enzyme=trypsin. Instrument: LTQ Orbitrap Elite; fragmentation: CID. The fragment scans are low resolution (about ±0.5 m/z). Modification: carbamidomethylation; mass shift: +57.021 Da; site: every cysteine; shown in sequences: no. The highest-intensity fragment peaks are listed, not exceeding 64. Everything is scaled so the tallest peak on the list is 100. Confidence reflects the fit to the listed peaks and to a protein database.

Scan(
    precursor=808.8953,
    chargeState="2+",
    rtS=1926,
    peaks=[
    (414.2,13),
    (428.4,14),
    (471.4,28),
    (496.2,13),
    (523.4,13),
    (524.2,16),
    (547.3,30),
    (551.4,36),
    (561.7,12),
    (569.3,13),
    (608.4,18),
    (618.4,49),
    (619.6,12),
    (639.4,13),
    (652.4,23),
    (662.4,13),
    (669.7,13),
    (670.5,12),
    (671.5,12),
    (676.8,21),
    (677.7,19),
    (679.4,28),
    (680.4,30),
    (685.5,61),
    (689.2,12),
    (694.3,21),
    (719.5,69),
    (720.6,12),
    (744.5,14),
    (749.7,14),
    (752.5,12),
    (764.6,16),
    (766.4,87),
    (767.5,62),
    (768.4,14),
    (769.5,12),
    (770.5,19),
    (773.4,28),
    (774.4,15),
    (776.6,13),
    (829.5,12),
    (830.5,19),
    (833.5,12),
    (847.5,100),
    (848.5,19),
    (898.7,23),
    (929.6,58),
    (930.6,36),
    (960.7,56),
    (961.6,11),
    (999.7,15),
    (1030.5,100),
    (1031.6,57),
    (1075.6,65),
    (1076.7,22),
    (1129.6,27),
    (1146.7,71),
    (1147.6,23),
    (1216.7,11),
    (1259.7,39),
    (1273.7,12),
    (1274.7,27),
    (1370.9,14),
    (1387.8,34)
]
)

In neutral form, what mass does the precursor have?
1615.776 Da, which is the difference m/z − 1.00728 multiplied by 2.

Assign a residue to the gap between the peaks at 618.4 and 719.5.
Peak-to-peak difference 101.1; matches threonine (T), residue mass 101.0.

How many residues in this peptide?
Its length is 14 residues.

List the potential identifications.
TQQLADIQTANEER
Reliability: 99%
Alternative assignments: -

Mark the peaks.
471.4 is b4+, 547.3 is y4+, 618.4 is y5+, 639.4 is b6-H2O+, 719.5 is y6+, 720.6 is y6+ isotope, 752.5 is b7-H2O+, 770.5 is b7+, 829.5 is y7-H2O+, 830.5 is y7-NH3+, 847.5 is y7+, 848.5 is y7+ isotope, 898.7 is b8+, 960.7 is y8+, 961.6 is y8+ isotope, 999.7 is b9+, 1075.6 is y9+, 1076.7 is y9+ isotope, 1129.6 is y10-NH3+, 1146.7 is y10+, 1147.6 is y10+ isotope, 1259.7 is y11+, 1387.8 is y12+

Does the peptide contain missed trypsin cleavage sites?
No, none.